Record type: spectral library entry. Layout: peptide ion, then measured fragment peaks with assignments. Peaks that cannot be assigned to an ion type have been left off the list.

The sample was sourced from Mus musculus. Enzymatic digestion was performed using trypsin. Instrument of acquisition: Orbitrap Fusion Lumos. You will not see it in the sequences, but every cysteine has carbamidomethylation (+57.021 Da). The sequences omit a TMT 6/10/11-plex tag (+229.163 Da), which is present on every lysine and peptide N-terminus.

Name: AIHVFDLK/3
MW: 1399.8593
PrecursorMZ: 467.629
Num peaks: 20
120.081 14 Imm-F
230.171 21 cleaved tag
235.108 1 internal-FD-CO
263.103 2 internal-FD
273.213 7 a1
276.179 26 b3²⁺
301.208 41 b1
325.714 2 b4²⁺
376.277 23 y1
386.297 19 a2
414.292 100 b2
456.762 2 b6²⁺
489.361 31 y2
523.357 14 a3
551.352 40 b3
586.377 1 y3-H2O
604.388 19 y3
650.420 2 b4
751.457 16 y4
850.525 2 y5
ID confidence: very strong, 99%

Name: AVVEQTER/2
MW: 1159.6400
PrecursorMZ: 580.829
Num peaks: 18
157.109 5 y1-H2O
158.093 21 y1-NH3
175.119 100 y1
230.171 48 cleaved tag
273.213 9 a1
301.208 18 b1
304.162 11 y2
372.282 7 a2
388.184 4 y3-NH3
400.276 17 b2
499.344 18 b3
515.256 4 y4-H2O
533.269 13 y4
628.388 20 b4
756.446 12 b5
761.378 7 y6
857.494 4 b6
860.449 10 y7
ID confidence: very strong, 99%